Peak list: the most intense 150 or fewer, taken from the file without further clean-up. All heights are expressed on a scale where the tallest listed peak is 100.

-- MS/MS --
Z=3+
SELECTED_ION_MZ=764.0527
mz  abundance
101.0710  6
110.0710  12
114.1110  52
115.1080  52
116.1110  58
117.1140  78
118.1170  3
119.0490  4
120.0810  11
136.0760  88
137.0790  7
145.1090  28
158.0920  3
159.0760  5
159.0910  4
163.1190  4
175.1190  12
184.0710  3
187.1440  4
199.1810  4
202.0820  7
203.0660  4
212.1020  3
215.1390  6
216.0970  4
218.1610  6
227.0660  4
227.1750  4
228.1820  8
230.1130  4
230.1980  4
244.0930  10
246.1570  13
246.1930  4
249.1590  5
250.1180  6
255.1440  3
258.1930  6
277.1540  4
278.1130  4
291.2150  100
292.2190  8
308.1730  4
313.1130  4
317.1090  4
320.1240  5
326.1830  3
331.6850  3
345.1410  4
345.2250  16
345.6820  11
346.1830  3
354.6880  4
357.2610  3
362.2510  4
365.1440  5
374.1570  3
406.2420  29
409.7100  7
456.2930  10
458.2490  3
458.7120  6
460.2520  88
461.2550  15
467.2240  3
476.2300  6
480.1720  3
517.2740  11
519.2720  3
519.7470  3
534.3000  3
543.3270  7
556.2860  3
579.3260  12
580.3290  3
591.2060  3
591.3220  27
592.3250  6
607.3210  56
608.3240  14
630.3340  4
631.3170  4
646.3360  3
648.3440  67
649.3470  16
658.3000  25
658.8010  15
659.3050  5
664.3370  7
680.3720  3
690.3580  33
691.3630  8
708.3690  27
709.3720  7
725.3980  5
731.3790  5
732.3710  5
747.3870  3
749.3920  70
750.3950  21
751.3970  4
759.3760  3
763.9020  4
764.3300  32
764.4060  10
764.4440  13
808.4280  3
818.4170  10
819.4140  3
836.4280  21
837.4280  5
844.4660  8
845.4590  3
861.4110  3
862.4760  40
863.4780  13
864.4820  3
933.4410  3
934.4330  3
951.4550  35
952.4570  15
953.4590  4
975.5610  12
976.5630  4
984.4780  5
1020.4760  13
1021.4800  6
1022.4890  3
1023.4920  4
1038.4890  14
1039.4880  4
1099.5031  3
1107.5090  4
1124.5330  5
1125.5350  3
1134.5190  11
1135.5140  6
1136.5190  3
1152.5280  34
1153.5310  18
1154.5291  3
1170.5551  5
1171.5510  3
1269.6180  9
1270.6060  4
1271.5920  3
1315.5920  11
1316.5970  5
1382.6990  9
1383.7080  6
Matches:
1. [+144.1021]-TVDFTQDSNYLLTGGQDK[+144.1021], almost certain, 99%
Modifications: an iTRAQ 4-plex tag on the N-terminus and an iTRAQ 4-plex tag on K18 | Precursor mass error: -0.2 ppm | Share of listed intensity explained: 81% | Source protein: Serine-threonine kinase receptor-associated protein (Strap, Q9Z1Z2) | Location: 105-122 | Taxon: Mus musculus | Precursor neutral mass: 2289.136 Da
Assigned peaks:
immonium Q	101.0710
tag reporter	114.1110
tag reporter	115.1080
tag reporter	116.1110
tag reporter	117.1140
tag reporter M+1	118.1170
immonium F	120.0810
immonium Y	136.0760
immonium Y M+1	137.0790
intact tag	145.1090
int. TG	159.0760
int. SN-H2O	184.0710
int. LT-CO	187.1440
int. LL-CO	199.1810
int. SN	202.0820
int. DS	203.0660
int. TQ-H2O	212.1020
int. LT	215.1390
int. TGG	216.0970
a1	218.1610
int. LL	227.1750
int. TQ	230.1130
int. QD	244.0930
b1	246.1570
int. YL-CO	249.1590
int. NY-CO	250.1180
int. YL	277.1540
int. NY	278.1130
y1	291.2150
y1 M+1	292.2190
int. DSN	317.1090
int. TQD	345.1410
b2	345.2250
int. SNY	365.1440
y2	406.2420
b3	460.2520
b3 M+1	461.2550
int. DSNY	480.1720
y3-NH3	517.2740
y3	534.3000
a4	579.3260
a4 M+1	580.3290
y4	591.3220
y4 M+1	592.3250
b4	607.3210
b4 M+1	608.3240
y5-H2O	630.3340
y5-NH3	631.3170
y5	648.3440
y5 M+1	649.3470
a5	680.3720
b5-H2O	690.3580
b5-H2O M+1	691.3630
b5	708.3690
b5 M+1	709.3720
y6-H2O	731.3790
y6-NH3	732.3710
y6	749.3920
y6 M+1	750.3950
y6 M+2	751.3970
a6	808.4280
b6-H2O	818.4170
b6-H2O M+1	819.4140
b6	836.4280
b6 M+1	837.4280
y7-H2O	844.4660
y7	862.4760
y7 M+1	863.4780
y7 M+2	864.4820
b7-H2O	933.4410
b7-NH3	934.4330
b7	951.4550
b7 M+1	952.4570
b7 M+2	953.4590
y8	975.5610
y8 M+1	976.5630
b8-H2O	1020.4760
b8-H2O M+1	1021.4800
b8-H2O M+2	1022.4890
b8	1038.4890
b8 M+1	1039.4880
a9	1124.5330
a9 M+1	1125.5350
b9-H2O	1134.5190
b9-H2O M+1	1135.5140
b9-H2O M+2	1136.5190
b9	1152.5280
b9 M+1	1153.5310
b9 M+2	1154.5291
b10	1315.5920
b10 M+1	1316.5970

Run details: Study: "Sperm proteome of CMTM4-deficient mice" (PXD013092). The sample analysed here came from Mus musculus. Proteins were proteolysed with trypsin. The instrument was Q Exactive.